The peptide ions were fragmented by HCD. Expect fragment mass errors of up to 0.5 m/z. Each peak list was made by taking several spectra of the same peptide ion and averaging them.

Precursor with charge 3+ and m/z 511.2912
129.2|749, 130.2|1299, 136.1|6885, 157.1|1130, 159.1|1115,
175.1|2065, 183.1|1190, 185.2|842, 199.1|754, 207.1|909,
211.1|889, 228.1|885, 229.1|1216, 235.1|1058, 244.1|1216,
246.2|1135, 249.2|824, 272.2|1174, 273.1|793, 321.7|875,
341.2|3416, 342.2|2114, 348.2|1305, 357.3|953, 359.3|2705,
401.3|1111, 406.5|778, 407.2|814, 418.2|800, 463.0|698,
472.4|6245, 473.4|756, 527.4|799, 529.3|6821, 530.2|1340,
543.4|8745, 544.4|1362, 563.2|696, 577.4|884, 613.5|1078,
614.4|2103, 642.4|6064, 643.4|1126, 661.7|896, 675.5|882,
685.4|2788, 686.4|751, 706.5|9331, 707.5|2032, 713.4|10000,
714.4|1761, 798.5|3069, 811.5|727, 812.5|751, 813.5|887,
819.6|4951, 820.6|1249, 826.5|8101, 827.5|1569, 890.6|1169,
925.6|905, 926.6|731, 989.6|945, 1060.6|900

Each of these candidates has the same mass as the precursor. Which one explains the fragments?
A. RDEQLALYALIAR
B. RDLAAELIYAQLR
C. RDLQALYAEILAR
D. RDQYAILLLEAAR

A - RDEQLALYALIAR. b and y ions matched in the spectrum: 18 for A, 5 for B, 8 for C and 7 for D.

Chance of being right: 99%
Matched peaks: 129.2 a1; 136.1 imm Y; 157.1 y1-H2O; 175.1 y1; 244.1 a2; 246.2 y2; 272.2 b2; 321.7 b5^2; 341.2 y3-H2O; 348.2 b6-H2O^2; 357.3 b6^2; 359.3 y3; 401.3 b3; 472.4 y4; 473.4 y4 iso1; 529.3 b4; 530.2 b4 iso1; 543.4 y5; 544.4 y5 iso1; 614.4 a5; 642.4 b5; 643.4 b5 iso1; 706.5 y6; 707.5 y6 iso1; 713.4 b6; 714.4 b6 iso1; 819.6 y7; 820.6 y7 iso1; 826.5 b7; 827.5 b7 iso1; 890.6 y8; 989.6 b8; 1060.6 b9